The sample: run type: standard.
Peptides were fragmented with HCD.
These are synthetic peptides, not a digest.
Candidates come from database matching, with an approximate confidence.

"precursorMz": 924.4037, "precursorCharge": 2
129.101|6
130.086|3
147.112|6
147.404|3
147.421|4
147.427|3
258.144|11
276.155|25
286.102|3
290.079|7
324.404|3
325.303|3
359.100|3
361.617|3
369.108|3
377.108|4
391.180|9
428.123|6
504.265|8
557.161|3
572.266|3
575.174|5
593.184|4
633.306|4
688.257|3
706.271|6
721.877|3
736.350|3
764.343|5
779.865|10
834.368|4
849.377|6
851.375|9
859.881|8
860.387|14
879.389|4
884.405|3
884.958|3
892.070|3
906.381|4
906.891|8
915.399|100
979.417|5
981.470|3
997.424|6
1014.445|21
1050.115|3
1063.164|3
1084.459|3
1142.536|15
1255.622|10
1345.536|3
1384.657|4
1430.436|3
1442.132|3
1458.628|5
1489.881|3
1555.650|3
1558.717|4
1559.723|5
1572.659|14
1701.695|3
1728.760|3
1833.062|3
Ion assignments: y1 +K (147.112) | y2 +E (276.155) | y3 +D (391.180) | y4 +L (504.265) | y5 +E (633.306) | y6 +M (764.343) | y7 +S (851.375) | y8 +Y (1014.445) | y9 +K (1142.536) | y10 +L (1255.622) | y11 +E (1384.657) | y12^2 +S (736.350) | y13 +S (1558.717) | y13^2 (779.865) | y14^2 +C(+57.02) (859.881) | b2 +EC(+57.02) (290.079) | b3 +S (377.108) | b5 +SE (593.184) | b6 +L (706.271) | b7 +K (834.368) | b8 +Y (997.424) | b9 +S (1084.459) | b13 (1572.659) | b14 +E (1701.695) | y1-18 (129.101) | y1-17 (130.086) | y2-18 (258.144) | b3-18 (359.100) | b5-18 (575.174) | b6-18 (688.257) | b8-18 (979.417) | p-18^2 (915.399) | y14^2 isotope (860.387) | y13 isotope (1559.723)
Candidate peptides: {"EC(+57.02)SSELKYSMELDEK": "99%"}
Molecular formula: C76H122N18O31S2; Bonds covered: 14 of 14; Measured neutral mass: 1846.793 Da; Order not fixed by the main ion series: none